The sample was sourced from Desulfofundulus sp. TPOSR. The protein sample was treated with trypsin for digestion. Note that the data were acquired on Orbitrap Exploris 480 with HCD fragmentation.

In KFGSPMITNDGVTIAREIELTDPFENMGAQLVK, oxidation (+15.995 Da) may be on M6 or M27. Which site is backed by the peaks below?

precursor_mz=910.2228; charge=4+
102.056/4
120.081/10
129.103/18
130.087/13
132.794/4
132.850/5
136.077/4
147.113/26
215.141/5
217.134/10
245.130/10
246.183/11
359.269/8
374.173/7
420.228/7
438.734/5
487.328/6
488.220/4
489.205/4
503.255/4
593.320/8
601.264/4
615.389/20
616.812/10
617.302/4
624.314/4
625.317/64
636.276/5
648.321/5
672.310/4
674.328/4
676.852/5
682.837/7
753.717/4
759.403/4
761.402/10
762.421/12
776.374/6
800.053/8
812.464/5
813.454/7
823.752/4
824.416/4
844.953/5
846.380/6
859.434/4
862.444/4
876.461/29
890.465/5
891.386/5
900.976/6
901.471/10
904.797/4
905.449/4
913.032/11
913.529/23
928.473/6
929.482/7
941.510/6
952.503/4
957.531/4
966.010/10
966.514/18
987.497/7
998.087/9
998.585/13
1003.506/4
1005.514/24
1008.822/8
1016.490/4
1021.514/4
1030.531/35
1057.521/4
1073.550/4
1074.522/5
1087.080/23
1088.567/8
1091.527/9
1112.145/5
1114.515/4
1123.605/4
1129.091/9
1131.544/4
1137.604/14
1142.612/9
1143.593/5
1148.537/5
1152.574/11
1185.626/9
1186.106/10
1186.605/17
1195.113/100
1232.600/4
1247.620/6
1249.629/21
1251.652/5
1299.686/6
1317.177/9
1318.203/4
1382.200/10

Site assignment: M27 (KFGSPMITNDGVTIAREIELTDPFENM[+15.9949]GAQLVK). With the modification on M27 there is a fit to y11²⁺ at 625.317, b19²⁺ at 1030.531 and b22²⁺ at 1195.113; with it on M6 there is not.

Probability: 90%
Interpreted peaks:
- y1, 147.113
- y2, 246.183
- y3, 359.269
- y4, 487.328
- y6, 615.389
- y7, 762.421
- y8, 876.461
- y8²⁺, 438.734
- y9, 1005.514
- y9²⁺, 503.255
- y10, 1152.574
- y11, 1249.629
- y11²⁺, 625.317
- y12²⁺, 682.837
- y29³⁺, 1073.550
- b4, 420.228
- b6, 648.321
- b7, 761.402
- b8, 862.444
- b10, 1091.527
- b11, 1148.537
- b12, 1247.620
- b12²⁺, 624.314
- b16²⁺, 844.953
- b18²⁺, 966.010
- b19²⁺, 1030.531
- b20²⁺, 1087.080
- b21²⁺, 1137.604
- b22²⁺, 1195.113
- b24²⁺, 1317.177
- b31³⁺, 1131.544
- y1-H2O, 129.103
- y1-NH3, 130.087
- y8-CH4SO, 812.464
- y8-NH3, 859.434
- y9-CH4SO, 941.510
- y9-H2O, 987.497
- y11-CH4SO, 1185.626
- y11-NH3, 1232.600
- y11-CH4SO²⁺, 593.320
- y11-NH3²⁺, 616.812
- y12-NH3²⁺, 674.328
- b19-H2O²⁺, 1021.514
- b21-NH3²⁺, 1129.091
- b22-H2O²⁺, 1186.106
- b22-NH3²⁺, 1186.605
- internal IT, 215.141
- internal PF-CO, 217.134
- internal PF, 245.130
- internal PFE, 374.173
- internal PFEN, 488.220
- internal PMITND, 672.310
- E immonium, 102.056
- F immonium, 120.081
- b18²⁺ isotope, 966.514